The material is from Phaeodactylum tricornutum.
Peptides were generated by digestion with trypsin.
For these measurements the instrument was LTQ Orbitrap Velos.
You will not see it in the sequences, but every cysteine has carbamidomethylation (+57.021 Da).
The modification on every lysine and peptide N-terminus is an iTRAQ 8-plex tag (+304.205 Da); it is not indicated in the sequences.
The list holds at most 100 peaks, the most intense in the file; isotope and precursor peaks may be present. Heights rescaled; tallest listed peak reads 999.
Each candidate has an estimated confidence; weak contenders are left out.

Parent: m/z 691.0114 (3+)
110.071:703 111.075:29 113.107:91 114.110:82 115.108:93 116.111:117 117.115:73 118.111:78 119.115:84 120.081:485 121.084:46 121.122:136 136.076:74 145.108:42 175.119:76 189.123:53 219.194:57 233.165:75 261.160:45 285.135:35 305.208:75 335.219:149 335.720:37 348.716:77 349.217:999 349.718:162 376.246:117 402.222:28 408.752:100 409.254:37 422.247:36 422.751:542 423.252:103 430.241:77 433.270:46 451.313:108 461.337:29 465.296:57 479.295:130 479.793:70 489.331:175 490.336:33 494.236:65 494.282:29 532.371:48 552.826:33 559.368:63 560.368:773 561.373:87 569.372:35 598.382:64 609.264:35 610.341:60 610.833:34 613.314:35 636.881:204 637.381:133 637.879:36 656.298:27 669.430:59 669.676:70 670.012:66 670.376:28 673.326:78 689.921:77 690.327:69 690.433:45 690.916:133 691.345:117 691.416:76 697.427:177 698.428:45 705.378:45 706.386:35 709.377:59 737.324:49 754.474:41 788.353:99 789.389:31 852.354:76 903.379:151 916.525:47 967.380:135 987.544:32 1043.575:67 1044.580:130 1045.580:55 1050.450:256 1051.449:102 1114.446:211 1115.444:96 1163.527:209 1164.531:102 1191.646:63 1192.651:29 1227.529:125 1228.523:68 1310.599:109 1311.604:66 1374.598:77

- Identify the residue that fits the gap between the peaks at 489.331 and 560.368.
  The residue mass of alanine (A) is 71.037, which matches the gap of 71.037.

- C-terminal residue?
  The residue is arginine (R).

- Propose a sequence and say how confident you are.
  ALAHFLFDDQDAM(+15.99)TR (confidence 99%)

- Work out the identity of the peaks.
  110.071 -> imm. H | 111.075 -> imm. H isotope | 113.107 -> tag reporter | 114.110 -> tag reporter | 115.108 -> tag reporter | 116.111 -> tag reporter | 117.115 -> tag reporter | 118.111 -> tag reporter | 119.115 -> tag reporter | 121.122 -> tag reporter | 175.119 -> y1 | 233.165 -> internal FL-CO | 261.160 -> internal FL | 285.135 -> internal HF | 349.217 -> b4^2 | 349.718 -> b4^2 isotope | 376.246 -> b1 | 422.751 -> b5^2 | 423.252 -> b5^2 isotope | 430.241 -> y4-CH4SO | 461.337 -> a2 | 479.295 -> b6^2 | 479.793 -> b6^2 isotope | 489.331 -> b2 | 490.336 -> b2 isotope | 494.236 -> y4 | 532.371 -> a3 | 552.826 -> b7^2 | 560.368 -> b3 | 561.373 -> b3 isotope | 609.264 -> y5 | 610.341 -> b8^2 | 669.430 -> a4 | 669.676 -> precursor-CH4SO^3 | 670.012 -> precursor-CH4SO^3 isotope | 673.326 -> y6-CH4SO | 697.427 -> b4 | 698.428 -> b4 isotope | 737.324 -> y6 | 788.353 -> y7-CH4SO | 789.389 -> b11^2 | 852.354 -> y7 | 903.379 -> y8-CH4SO | 967.380 -> y8 | 1050.450 -> y9-CH4SO | 1051.449 -> y9-CH4SO isotope | 1114.446 -> y9 | 1115.444 -> y9 isotope | 1163.527 -> y10-CH4SO | 1164.531 -> y10-CH4SO isotope | 1227.529 -> y10 | 1228.523 -> y10 isotope | 1310.599 -> y11-CH4SO | 1311.604 -> y11-CH4SO isotope | 1374.598 -> y11